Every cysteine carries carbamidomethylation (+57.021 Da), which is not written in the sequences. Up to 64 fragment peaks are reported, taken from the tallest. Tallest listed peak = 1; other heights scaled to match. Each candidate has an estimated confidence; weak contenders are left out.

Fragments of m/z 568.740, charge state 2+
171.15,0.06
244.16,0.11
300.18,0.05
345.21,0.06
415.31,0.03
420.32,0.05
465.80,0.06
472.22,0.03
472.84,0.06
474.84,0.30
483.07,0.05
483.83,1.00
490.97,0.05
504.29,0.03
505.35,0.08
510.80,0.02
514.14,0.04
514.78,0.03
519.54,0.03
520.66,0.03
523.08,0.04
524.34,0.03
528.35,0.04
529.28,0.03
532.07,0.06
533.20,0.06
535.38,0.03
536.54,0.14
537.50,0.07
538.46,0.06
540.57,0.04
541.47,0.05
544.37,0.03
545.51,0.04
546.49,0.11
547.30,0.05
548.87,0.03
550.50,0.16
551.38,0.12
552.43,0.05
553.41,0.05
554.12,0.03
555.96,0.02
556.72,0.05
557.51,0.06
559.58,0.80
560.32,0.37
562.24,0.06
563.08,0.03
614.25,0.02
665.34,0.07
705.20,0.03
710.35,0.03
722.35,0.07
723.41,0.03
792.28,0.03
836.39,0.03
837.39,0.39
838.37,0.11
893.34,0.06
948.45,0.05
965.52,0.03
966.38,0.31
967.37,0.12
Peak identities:
171.15 → b2
244.16 → y2
300.18 → b3
345.21 → y3
415.31 → b4
472.22 → b5
474.84 → y8-H2O++
483.83 → y8++
505.35 → y4
559.58 → p-H2O++
614.25 → b6-H2O
665.34 → y5
722.35 → y6
723.41 → y6 13C
792.28 → b7
837.39 → y7
838.37 → y7 13C
893.34 → b8
948.45 → y8-H2O
966.38 → y8
967.37 → y8 13C
Ranking: {"AVEN(deam)GCCTPK": "99%"}
Mods: deamidation on N4 | Theoretical neutral mass: 1135.4638 Da | Matched intensity: 61% | Bonds covered: 7 of 9

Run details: Sample details: run type: standard; material: synthetic tryptic peptide pool. The spectra come from Orbitrap Fusion ETD, and fragmentation was by CID. MS2 resolution: low (0.5 m/z tolerance). The sample consists of synthetic peptides.